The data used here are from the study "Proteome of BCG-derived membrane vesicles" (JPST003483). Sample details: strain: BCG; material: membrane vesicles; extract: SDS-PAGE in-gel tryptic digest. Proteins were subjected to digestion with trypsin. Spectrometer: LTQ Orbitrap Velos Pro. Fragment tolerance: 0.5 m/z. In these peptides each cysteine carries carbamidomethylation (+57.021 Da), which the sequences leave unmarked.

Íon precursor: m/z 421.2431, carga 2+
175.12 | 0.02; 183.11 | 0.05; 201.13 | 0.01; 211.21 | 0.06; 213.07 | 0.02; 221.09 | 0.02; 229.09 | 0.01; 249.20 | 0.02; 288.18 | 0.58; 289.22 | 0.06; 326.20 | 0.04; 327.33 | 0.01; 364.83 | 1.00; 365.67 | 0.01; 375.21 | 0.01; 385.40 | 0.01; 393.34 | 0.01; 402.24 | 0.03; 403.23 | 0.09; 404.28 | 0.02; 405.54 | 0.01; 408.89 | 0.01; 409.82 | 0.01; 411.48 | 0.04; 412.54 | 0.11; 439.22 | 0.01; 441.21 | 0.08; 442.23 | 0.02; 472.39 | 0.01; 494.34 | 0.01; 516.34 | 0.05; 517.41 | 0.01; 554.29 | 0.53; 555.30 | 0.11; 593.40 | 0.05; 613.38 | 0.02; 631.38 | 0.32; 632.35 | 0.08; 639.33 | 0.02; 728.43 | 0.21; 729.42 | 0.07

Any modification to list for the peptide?
Nope.

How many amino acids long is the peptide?
7 residues in total.

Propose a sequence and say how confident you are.
LPDLDLR (0.99)

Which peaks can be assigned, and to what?
183.11 -> a2; 211.21 -> b2; 288.18 -> y2; 326.20 -> b3; 364.83 -> y6++; 403.23 -> y3; 404.28 -> y3 M+1; 412.54 -> parent-H2O++; 516.34 -> y4; 517.41 -> y4 M+1; 554.29 -> b5; 555.30 -> b5 M+1; 613.38 -> y5-H2O; 631.38 -> y5; 632.35 -> y5 M+1; 728.43 -> y6; 729.42 -> y6 M+1

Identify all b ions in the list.
b2, b3 and b5.